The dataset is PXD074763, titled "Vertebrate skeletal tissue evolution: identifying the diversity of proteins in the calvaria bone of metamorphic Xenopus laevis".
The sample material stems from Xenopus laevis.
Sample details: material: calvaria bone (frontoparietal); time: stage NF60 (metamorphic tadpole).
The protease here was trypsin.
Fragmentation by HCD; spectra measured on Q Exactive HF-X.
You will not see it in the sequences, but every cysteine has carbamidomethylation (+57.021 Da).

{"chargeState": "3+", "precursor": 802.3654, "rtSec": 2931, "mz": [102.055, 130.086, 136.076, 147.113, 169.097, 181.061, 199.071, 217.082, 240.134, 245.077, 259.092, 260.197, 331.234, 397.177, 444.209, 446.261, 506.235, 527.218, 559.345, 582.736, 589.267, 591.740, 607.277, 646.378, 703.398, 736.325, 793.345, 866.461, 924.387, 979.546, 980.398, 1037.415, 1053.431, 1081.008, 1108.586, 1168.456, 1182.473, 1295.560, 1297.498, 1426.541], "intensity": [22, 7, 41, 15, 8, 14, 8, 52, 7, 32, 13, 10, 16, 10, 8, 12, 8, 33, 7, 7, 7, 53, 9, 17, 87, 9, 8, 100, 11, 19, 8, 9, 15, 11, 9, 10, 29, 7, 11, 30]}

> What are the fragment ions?
147.113 y1, 260.197 y2, 331.234 y3, 446.261 y4, 559.345 y5, 646.378 y6, 703.398 y7, 866.461 y8, 979.546 y9, 1108.586 y10, 1081.008 y20^2, 245.077 b2, 980.398 b9, 1037.415 b10, 1168.456 b11, 1297.498 b12, 1426.541 b13, 130.086 y1-17, 217.082 a2, 169.097 int(PA), 240.134 int(PAA), 259.092 int(EE), 506.235 int(PAAEH), 102.055 imm E, 136.076 imm Y

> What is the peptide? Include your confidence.
DEPAAEHTEGMEEIYGSLDAIK
Probability: 0.99

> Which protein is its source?
Fibrillar collagen NC1 domain-containing protein (XELAEV_18042426mg, A0A974H606), residues 1633 to 1654 (shared; other genes: 1).